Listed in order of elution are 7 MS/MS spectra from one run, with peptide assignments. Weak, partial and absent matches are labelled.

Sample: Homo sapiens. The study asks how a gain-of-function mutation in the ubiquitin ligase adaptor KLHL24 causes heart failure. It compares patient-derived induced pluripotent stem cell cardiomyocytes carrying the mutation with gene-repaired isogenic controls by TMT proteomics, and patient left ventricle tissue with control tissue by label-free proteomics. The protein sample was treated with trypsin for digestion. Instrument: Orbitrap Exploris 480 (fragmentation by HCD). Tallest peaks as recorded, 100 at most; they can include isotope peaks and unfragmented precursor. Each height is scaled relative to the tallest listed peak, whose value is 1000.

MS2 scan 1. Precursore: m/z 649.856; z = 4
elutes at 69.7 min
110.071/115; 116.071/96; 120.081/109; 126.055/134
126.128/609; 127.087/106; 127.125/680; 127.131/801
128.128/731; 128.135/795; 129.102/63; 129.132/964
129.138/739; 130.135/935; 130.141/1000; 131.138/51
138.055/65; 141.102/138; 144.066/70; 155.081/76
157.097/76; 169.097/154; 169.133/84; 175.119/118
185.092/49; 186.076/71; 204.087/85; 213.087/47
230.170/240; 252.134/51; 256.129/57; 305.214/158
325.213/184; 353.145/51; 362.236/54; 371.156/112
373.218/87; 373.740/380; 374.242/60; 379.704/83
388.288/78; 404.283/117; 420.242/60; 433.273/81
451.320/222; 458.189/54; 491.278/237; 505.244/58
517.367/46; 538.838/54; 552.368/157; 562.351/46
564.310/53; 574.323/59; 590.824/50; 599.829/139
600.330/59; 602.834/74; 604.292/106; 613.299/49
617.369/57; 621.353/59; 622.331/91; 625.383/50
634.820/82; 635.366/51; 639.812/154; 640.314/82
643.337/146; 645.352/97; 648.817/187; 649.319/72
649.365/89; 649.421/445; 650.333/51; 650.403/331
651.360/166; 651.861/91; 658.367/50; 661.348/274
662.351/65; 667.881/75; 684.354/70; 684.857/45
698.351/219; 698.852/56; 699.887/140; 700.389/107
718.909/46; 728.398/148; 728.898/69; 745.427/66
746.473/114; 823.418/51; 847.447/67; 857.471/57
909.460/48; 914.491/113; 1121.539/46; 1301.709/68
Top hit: [+304.2071]-GEP[+15.9949]GPVGVQGPPGPAGEEGK[+304.2071]R, 0.70; or something else, 0.30
Labelled peaks:
  126.128 reporter ion
  127.125 reporter ion
  127.131 reporter ion
  128.128 reporter ion
  128.135 reporter ion
  129.132 reporter ion
  129.138 reporter ion
  130.135 reporter ion
  130.141 reporter ion
  131.138 reporter ion
  175.119 y1
  252.134 GPP internal
  305.214 cleaved tag
  362.236 b1
  491.278 b2
  574.323 y8++
  602.834 y9++
  643.337 b4-H2O
  645.352 precursor-H2O++++
  661.348 b4
  662.351 b4 M+1
  699.887 y11++
  700.389 y11++ M+1
  728.398 y12++
  728.898 y12++ M+1
  857.471 b6
  914.491 b7
  1301.709 y10

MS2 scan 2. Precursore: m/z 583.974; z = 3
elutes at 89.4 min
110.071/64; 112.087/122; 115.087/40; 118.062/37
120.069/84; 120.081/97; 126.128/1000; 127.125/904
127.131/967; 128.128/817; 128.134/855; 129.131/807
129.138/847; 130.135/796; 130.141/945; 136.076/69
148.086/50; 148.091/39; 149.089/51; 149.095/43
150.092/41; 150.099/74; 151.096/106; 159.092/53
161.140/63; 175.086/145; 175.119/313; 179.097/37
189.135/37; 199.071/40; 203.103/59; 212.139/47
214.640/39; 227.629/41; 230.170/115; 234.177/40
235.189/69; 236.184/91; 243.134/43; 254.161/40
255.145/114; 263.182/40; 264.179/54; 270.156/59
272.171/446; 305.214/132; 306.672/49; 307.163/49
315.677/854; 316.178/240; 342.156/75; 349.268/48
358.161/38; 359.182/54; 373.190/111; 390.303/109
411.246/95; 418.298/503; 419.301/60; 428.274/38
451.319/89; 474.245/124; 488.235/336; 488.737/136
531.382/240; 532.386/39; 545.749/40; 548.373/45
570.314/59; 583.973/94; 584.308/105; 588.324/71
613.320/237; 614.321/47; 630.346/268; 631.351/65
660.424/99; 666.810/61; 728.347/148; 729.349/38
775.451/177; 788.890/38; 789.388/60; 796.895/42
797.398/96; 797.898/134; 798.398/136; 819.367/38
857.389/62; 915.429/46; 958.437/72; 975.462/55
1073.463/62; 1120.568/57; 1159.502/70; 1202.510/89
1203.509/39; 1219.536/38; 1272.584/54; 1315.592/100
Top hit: [+304.2071]-LIEDTEDW[+15.9949]RPR, 0.90
Labelled peaks:
  112.087 Imm-R-NH3
  126.128 reporter ion
  127.125 reporter ion
  127.131 reporter ion
  128.128 reporter ion
  128.134 reporter ion
  129.131 reporter ion
  129.138 reporter ion
  130.135 reporter ion
  130.141 reporter ion
  159.092 Imm-W
  175.119 y1
  214.640 y3++
  243.134 IE internal
  254.161 y2-H2O
  255.145 y2-NH3
  272.171 y2
  305.214 cleaved tag
  307.163 y4-NH3++
  315.677 y4++
  316.178 y4++ M+1
  358.161 IED internal
  359.182 W[+15.9949]R internal
  373.190 y5++
  390.303 a1
  411.246 y3-NH3
  418.298 b1
  419.301 b1 M+1
  428.274 y3
  488.235 y7++
  488.737 y7++ M+1
  531.382 b2
  532.386 b2 M+1
  545.749 y8++
  583.973 precursor+++
  584.308 precursor+++ M+1
  613.320 y4-NH3
  614.321 y4-NH3 M+1
  630.346 y4
  631.351 y4 M+1
  660.424 b3
  666.810 y10++
  728.347 y5-NH3
  729.349 y5-NH3 M+1
  775.451 b4
  857.389 y6-NH3
  958.437 y7-NH3
  975.462 y7
  1073.463 y8-NH3
  1120.568 b7
  1202.510 y9-NH3
  1203.509 y9-NH3 M+1
  1219.536 y9
  1315.592 y10-NH3

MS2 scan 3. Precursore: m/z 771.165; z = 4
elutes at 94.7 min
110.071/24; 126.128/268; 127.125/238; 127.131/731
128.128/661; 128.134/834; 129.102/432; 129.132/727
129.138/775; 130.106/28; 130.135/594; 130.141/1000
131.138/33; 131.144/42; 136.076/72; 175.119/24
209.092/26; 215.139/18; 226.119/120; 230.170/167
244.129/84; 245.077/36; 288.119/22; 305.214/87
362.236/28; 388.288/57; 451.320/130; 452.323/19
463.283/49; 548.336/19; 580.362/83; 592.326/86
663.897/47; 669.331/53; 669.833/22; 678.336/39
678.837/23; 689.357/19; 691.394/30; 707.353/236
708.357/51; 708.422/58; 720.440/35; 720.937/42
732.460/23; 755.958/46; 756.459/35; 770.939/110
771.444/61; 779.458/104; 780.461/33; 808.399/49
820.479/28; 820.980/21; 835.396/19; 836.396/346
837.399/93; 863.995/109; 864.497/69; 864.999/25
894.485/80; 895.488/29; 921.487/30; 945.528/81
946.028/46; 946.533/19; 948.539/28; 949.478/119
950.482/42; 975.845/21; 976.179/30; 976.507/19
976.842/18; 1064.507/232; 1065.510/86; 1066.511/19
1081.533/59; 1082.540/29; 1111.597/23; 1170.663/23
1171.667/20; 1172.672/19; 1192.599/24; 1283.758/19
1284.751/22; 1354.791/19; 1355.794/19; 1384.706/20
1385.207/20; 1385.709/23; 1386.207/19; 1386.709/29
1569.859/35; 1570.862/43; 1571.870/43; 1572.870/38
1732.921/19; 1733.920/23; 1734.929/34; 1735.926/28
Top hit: GTEDELDK[+304.2071]YSEALK[+304.2071]DAQEK[+304.2071], 0.99
Labelled peaks:
  126.128 reporter ion
  127.125 reporter ion
  127.131 reporter ion
  128.128 reporter ion
  128.134 reporter ion
  129.132 reporter ion
  129.138 reporter ion
  130.135 reporter ion
  130.141 reporter ion
  131.138 reporter ion
  131.144 reporter ion
  136.076 Imm-Y
  288.119 b3
  305.214 cleaved tag
  451.320 y1
  452.323 y1 M+1
  580.362 y2
  663.897 y6++
  669.331 b9-H2O++
  669.833 b9-H2O++ M+1
  678.336 b9++
  678.837 b9++ M+1
  691.394 y3-NH3
  708.422 y3
  720.440 y7++
  720.937 y7++ M+1
  732.460 ALK[+304.2071]D internal
  755.958 y8++
  756.459 y8++ M+1
  779.458 y4
  780.461 y4 M+1
  820.479 y9++
  820.980 y9++ M+1
  863.995 y10++
  864.497 y10++ M+1
  864.999 y10++ M+2
  894.485 y5
  895.488 y5 M+1
  945.528 y11++
  946.028 y11++ M+1
  946.533 y11++ M+2
  1192.599 b8

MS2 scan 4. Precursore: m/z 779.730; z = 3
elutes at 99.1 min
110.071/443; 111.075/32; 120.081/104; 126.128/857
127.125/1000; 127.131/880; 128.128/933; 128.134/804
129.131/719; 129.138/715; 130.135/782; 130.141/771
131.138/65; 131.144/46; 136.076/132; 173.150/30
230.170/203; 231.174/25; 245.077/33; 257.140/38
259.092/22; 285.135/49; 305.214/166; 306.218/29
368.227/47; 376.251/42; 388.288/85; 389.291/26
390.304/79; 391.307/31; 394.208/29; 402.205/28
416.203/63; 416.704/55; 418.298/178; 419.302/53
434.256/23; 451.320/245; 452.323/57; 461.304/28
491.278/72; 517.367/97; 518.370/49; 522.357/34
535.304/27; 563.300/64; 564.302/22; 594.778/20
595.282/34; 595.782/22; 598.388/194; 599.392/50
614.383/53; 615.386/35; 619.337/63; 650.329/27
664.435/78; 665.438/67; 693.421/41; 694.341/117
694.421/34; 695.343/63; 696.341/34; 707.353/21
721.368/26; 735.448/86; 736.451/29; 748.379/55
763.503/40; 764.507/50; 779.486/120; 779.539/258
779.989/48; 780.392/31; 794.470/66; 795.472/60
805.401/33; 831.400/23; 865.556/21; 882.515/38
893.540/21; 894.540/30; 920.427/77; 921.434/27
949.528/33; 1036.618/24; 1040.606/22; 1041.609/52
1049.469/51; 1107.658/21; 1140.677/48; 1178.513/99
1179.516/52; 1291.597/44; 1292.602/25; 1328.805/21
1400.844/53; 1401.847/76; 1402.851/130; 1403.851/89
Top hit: [+304.2071]-ADQEGDEELYFHFK[+304.2071] isolated at M+1, 0.99
Labelled peaks:
  110.071 Imm-H
  111.075 Imm-H M+1
  120.081 Imm-F
  126.128 reporter ion
  127.125 reporter ion
  127.131 reporter ion
  128.128 reporter ion
  128.134 reporter ion
  129.131 reporter ion
  129.138 reporter ion
  130.135 reporter ion
  130.141 reporter ion
  131.138 reporter ion
  131.144 reporter ion
  136.076 Imm-Y
  305.214 cleaved tag
  306.218 cleaved tag M+1
  368.227 y3++
  376.251 b1
  451.320 y1
  452.323 y1 M+1
  491.278 b2
  598.388 y2
  599.392 y2 M+1
  619.337 b3
  735.448 y3
  736.451 y3 M+1
  748.379 b4
  805.401 b5
  882.515 y4
  920.427 b6
  921.434 b6 M+1
  1049.469 b7
  1178.513 b8
  1179.516 b8 M+1
  1291.597 b9
  1292.602 b9 M+1

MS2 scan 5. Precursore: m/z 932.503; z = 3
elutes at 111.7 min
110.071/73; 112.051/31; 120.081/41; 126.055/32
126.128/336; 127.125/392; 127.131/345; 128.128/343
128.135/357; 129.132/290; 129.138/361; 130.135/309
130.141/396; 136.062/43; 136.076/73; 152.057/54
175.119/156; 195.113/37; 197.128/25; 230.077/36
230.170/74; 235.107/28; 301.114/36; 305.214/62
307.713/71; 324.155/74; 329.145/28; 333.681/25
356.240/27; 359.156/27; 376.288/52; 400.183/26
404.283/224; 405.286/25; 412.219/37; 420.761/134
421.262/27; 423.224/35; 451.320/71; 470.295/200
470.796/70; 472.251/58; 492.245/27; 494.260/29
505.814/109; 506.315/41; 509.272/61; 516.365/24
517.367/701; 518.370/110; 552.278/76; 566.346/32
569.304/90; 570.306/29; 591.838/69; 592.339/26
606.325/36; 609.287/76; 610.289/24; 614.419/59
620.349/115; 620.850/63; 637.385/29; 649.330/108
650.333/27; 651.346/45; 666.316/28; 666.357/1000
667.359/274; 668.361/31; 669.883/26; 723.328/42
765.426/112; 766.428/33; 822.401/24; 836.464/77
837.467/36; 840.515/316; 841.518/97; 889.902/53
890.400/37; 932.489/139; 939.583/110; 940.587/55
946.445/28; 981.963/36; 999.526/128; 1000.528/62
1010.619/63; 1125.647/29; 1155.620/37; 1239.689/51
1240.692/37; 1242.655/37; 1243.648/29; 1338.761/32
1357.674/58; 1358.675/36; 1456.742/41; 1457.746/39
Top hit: [+304.2071]-VLPPEVADGGVVDSGVYAVPPPAER isolated at M+1, 0.99
Labelled peaks:
  126.128 reporter ion
  127.125 reporter ion
  127.131 reporter ion
  128.128 reporter ion
  128.135 reporter ion
  129.132 reporter ion
  129.138 reporter ion
  130.135 reporter ion
  130.141 reporter ion
  136.076 Imm-Y
  175.119 y1
  195.113 PP internal
  197.128 VP internal
  230.077 DGG internal
  235.107 YA internal
  301.114 ADGG internal
  305.214 cleaved tag
  324.155 PPE internal
  329.145 DGGV internal
  333.681 y6++
  359.156 VDSG internal
  376.288 a1
  404.283 b1
  405.286 b1 M+1
  423.224 PPEV internal
  472.251 y4
  492.245 PPPAE internal
  494.260 PPEVA internal
  517.367 b2
  518.370 b2 M+1
  552.278 y5-NH3
  569.304 y5
  570.306 y5 M+1
  609.287 PPEVAD internal
  610.289 PPEVAD internal M+1
  614.419 b3
  649.330 y6-NH3
  650.333 y6-NH3 M+1
  666.357 y6
  667.359 y6 M+1
  668.361 y6 M+2
  765.426 y7
  766.428 y7 M+1
  836.464 y8
  837.467 y8 M+1
  840.515 b5
  841.518 b5 M+1
  939.583 b6
  940.587 b6 M+1
  999.526 y9
  1000.528 y9 M+1
  1010.619 b7
  1125.647 b8
  1155.620 y11
  1239.689 b10
  1240.692 b10 M+1
  1242.655 y12
  1243.648 y12 M+1
  1338.761 b11
  1357.674 y13
  1358.675 y13 M+1
  1456.742 y14
  1457.746 y14 M+1

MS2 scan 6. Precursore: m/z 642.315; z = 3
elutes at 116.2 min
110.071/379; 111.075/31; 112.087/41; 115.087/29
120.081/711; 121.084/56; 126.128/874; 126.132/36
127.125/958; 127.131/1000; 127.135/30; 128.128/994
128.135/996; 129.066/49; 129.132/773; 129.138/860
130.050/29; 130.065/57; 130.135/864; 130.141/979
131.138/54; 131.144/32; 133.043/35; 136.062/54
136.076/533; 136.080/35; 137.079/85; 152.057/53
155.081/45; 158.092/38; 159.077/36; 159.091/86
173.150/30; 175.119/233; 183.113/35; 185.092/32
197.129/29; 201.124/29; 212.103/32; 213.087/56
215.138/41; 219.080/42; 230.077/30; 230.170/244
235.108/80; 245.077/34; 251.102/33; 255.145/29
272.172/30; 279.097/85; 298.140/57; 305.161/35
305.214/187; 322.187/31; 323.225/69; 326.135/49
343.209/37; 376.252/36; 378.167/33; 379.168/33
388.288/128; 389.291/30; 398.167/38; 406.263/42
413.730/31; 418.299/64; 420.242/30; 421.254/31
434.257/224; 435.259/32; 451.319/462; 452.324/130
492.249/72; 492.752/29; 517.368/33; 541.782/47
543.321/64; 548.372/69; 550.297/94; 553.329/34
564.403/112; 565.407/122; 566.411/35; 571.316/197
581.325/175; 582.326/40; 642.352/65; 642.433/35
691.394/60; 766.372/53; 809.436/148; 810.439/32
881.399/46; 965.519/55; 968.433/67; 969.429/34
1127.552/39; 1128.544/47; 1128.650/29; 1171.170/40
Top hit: [+304.2071]-EFIDFSDTDEVFR isolated at M+1, 0.99
Labelled peaks:
  112.087 Imm-R-NH3
  120.081 Imm-F
  121.084 Imm-F M+1
  126.128 reporter ion
  126.132 reporter ion
  127.125 reporter ion
  127.131 reporter ion
  127.135 reporter ion
  128.128 reporter ion
  128.135 reporter ion
  129.132 reporter ion
  129.138 reporter ion
  130.135 reporter ion
  130.141 reporter ion
  131.138 reporter ion
  131.144 reporter ion
  158.092 y1-NH3
  175.119 y1
  305.161 y2-NH3
  305.214 cleaved tag
  322.187 y2
  406.263 a1
  421.254 y3
  434.257 b1
  435.259 b1 M+1
  550.297 y4
  553.329 a2
  581.325 b2
  582.326 b2 M+1
  766.372 y6
  809.436 b4
  810.439 b4 M+1
  881.399 y7
  968.433 y8
  969.429 y8 M+1

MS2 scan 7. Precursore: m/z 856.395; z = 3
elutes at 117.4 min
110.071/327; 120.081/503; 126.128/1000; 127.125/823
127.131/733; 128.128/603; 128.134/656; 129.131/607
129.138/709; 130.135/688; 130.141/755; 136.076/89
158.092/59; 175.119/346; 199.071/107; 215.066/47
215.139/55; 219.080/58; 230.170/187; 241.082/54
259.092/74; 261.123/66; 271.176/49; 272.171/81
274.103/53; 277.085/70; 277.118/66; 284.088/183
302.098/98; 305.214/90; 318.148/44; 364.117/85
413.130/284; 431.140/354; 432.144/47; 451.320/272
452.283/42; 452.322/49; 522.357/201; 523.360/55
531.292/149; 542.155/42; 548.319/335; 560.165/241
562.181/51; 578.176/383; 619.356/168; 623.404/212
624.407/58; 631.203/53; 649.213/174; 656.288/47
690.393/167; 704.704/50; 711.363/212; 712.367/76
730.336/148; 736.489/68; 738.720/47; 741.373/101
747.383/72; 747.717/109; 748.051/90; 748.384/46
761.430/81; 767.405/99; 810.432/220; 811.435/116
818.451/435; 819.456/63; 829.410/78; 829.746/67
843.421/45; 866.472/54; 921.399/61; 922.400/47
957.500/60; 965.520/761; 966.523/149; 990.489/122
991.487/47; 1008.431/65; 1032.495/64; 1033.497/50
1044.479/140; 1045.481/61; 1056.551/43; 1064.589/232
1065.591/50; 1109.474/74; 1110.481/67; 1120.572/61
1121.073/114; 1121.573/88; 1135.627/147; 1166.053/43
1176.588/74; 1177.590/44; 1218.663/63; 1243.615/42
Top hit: [+304.2071]-GFSDVFEEEITSGGFC[+57.0215]GGNPR isolated at M+1, 0.80; or something else, 0.20
Labelled peaks:
  120.081 Imm-F
  126.128 reporter ion
  127.125 reporter ion
  127.131 reporter ion
  128.128 reporter ion
  128.134 reporter ion
  129.131 reporter ion
  129.138 reporter ion
  130.135 reporter ion
  130.141 reporter ion
  158.092 y1-NH3
  175.119 y1
  272.171 y2
  305.214 cleaved tag
  711.363 b4
  712.367 b4 M+1
  810.432 b5
  811.435 b5 M+1
  921.399 y9
  922.400 y9 M+1
  957.500 b6
  1008.431 y10
  1109.474 y11
  1110.481 y11 M+1